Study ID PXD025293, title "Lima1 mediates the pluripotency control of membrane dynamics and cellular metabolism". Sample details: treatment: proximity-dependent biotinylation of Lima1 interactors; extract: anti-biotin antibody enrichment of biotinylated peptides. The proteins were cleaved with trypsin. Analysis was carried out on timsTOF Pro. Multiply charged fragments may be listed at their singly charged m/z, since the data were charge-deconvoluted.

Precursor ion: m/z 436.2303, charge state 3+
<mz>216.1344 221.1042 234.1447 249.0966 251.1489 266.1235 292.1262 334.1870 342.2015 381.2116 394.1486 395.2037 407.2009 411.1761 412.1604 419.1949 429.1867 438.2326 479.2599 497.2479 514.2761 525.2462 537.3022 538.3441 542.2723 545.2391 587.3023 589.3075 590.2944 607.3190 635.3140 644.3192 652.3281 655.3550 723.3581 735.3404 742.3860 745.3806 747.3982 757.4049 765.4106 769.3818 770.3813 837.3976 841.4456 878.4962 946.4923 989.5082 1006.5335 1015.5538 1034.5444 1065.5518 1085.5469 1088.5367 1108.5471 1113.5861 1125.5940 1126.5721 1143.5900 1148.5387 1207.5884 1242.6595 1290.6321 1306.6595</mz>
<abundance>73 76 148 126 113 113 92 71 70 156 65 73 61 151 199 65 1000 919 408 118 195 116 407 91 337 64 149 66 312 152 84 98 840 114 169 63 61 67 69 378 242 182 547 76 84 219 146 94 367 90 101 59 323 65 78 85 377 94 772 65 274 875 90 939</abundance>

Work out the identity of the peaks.
234.1447 -> y2 +SK, 381.2116 -> y3 +F, 438.2326 -> y4 +G, 537.3022 -> y5 +V, 652.3281 -> y6 +D, 765.4106 -> y7 +I, 878.4962 -> y8 +L, 1015.5538 -> y9 +H, 292.1262 -> b2 +YQ, 429.1867 -> b3 +H, 542.2723 -> b4 +L, 655.3550 -> b5 +I, 770.3813 -> b6 +D, 216.1344 -> y2-H2O, 747.3982 -> y7-H2O, 1125.5940 -> y10-H2O, 411.1761 -> b3-H2O, 412.1604 -> b3-NH3, 525.2462 -> b4-NH3, 514.2761 -> a4, 742.3860 -> a6, 251.1489 -> internal HL, 266.1235 -> internal QH, 342.2015 -> internal LID, 479.2599 -> internal HLID

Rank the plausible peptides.
YQHLIDVGFSK (confidence 99%)

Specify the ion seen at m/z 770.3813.
It is b6 at m/z 770.3813: the first 6 residues (YQHLID), charge 1+.

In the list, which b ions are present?
b2, b3, b4, b5 and b6.

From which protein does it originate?
Cell division cycle protein 23 homolog (Cdc23, Q8BGZ4), residues 251 to 261.

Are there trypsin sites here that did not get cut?
Missed sites: 0.